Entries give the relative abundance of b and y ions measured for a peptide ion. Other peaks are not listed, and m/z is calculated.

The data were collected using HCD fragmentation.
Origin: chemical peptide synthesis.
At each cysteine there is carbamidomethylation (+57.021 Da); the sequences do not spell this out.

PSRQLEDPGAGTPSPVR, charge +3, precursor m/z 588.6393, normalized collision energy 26
175.119 <7> "y1"
185.092 <27> "b2"
278.166 <285> "y5^2+"
291.672 <13> "b5^2+"
328.690 <43> "y6^2+"
341.193 <9> "b3"
356.193 <71> "b6^2+"
371.240 <43> "y3"
413.706 <404> "b7^2+"
458.272 <43> "y4"
462.233 <46> "b8^2+"
469.756 <445> "y10^2+"
490.743 <296> "b9^2+"
526.262 <332> "b10^2+"
527.270 <42> "y11^2+"
554.773 <260> "b11^2+"
555.325 <999> "y5"
591.791 <24> "y12^2+"
605.297 <408> "b12^2+"
656.373 <106> "y6"
711.378 <133> "b6"
713.394 <429> "y7"
784.431 <83> "y8"
826.405 <561> "b7"
833.929 <31> "y16^2+"
841.453 <112> "y9"
938.505 <180> "y10"
980.480 <80> "b9"
1051.517 <59> "b10"
1053.532 <8> "y11"
1108.538 <54> "b11"
1209.586 <89> "b12"

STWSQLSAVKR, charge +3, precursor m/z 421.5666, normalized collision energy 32
175.119 <328> "y1"
189.087 <286> "b2"
237.163 <48> "y4^2+"
280.679 <66> "y5^2+"
303.214 <109> "y2"
337.221 <68> "y6^2+"
401.251 <43> "y7^2+"
402.282 <174> "y3"
444.767 <340> "y8^2+"
473.319 <293> "y4"
537.806 <115> "y9^2+"
560.352 <999> "y5"
673.436 <808> "y6"
801.494 <310> "y7"
888.526 <408> "y8"

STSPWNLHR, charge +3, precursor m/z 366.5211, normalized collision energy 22
156.593 <5> "y2^2+"
175.119 <127> "y1"
189.087 <265> "b2"
213.135 <20> "y3^2+"
270.156 <16> "y4^2+"
312.178 <156> "y2"
363.196 <145> "y5^2+"
411.722 <999> "y6^2+"
425.262 <133> "y3"
455.238 <826> "y7^2+"
505.762 <30> "y8^2+"
539.305 <325> "y4"
725.384 <308> "y5"
822.437 <57> "y6"